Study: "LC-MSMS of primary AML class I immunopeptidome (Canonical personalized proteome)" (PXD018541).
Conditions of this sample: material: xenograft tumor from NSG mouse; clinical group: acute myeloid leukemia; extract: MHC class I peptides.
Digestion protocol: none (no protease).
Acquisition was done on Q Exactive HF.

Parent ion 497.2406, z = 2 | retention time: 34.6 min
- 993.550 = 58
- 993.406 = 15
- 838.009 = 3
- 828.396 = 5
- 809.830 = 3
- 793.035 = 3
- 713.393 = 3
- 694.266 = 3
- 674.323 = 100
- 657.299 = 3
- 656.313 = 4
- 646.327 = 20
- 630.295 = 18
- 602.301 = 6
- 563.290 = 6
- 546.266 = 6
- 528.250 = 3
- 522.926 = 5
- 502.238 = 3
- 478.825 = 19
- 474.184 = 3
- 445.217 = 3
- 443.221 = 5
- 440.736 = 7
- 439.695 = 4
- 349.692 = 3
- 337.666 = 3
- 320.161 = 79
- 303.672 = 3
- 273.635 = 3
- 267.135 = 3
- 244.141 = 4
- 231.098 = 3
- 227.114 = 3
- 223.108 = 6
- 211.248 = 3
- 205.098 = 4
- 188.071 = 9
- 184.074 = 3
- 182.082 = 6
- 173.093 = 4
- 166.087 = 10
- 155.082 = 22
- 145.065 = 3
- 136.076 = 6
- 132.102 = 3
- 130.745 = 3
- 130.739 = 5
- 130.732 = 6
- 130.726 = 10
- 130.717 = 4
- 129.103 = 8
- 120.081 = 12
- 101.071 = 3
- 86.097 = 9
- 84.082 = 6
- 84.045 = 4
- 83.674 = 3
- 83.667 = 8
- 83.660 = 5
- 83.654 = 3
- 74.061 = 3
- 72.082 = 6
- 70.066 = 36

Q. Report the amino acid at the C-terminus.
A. It is phenylalanine (F).

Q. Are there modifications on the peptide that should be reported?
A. No.

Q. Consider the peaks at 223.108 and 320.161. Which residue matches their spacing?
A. Subtraction gives 97.053, which matches the residue mass of proline (P) (97.053).

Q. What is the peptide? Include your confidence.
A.
1. SRSNTQPGF	99%

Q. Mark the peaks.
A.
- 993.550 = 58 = ?
- 993.406 = 15 = ?
- 838.009 = 3 = ?
- 828.396 = 5 = b8
- 809.830 = 3 = ?
- 793.035 = 3 = ?
- 713.393 = 3 = ?
- 694.266 = 3 = ?
- 674.323 = 100 = b6
- 657.299 = 3 = b6-17
- 656.313 = 4 = b6-18
- 646.327 = 20 = a6
- 630.295 = 18 = ?
- 602.301 = 6 = ?
- 563.290 = 6 = ?
- 546.266 = 6 = b5
- 528.250 = 3 = b5-18
- 522.926 = 5 = ?
- 502.238 = 3 = ?
- 478.825 = 19 = ?
- 474.184 = 3 = ?
- 445.217 = 3 = b4
- 443.221 = 5 = ?
- 440.736 = 7 = ?
- 439.695 = 4 = ?
- 349.692 = 3 = ?
- 337.666 = 3 = b6^2
- 320.161 = 79 = y3
- 303.672 = 3 = ?
- 273.635 = 3 = b5^2
- 267.135 = 3 = ?
- 244.141 = 4 = b2
- 231.098 = 3 = ?
- 227.114 = 3 = b2-17
- 223.108 = 6 = y2
- 211.248 = 3 = ?
- 205.098 = 4 = y2-18
- 188.071 = 9 = ?
- 184.074 = 3 = ?
- 182.082 = 6 = ?
- 173.093 = 4 = ?
- 166.087 = 10 = y1
- 155.082 = 22 = internal PG
- 145.065 = 3 = ?
- 136.076 = 6 = ?
- 132.102 = 3 = ?
- 130.745 = 3 = ?
- 130.739 = 5 = ?
- 130.732 = 6 = ?
- 130.726 = 10 = ?
- 130.717 = 4 = ?
- 129.103 = 8 = ?
- 120.081 = 12 = Imm-F
- 101.071 = 3 = Imm-Q
- 86.097 = 9 = ?
- 84.082 = 6 = ?
- 84.045 = 4 = Imm-Q-17
- 83.674 = 3 = ?
- 83.667 = 8 = ?
- 83.660 = 5 = ?
- 83.654 = 3 = ?
- 74.061 = 3 = Imm-T
- 72.082 = 6 = ?
- 70.066 = 36 = Imm-P

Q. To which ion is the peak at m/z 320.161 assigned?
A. What appears at m/z 320.161 is y3, namely the last 3 residues (PGF), charge 1+.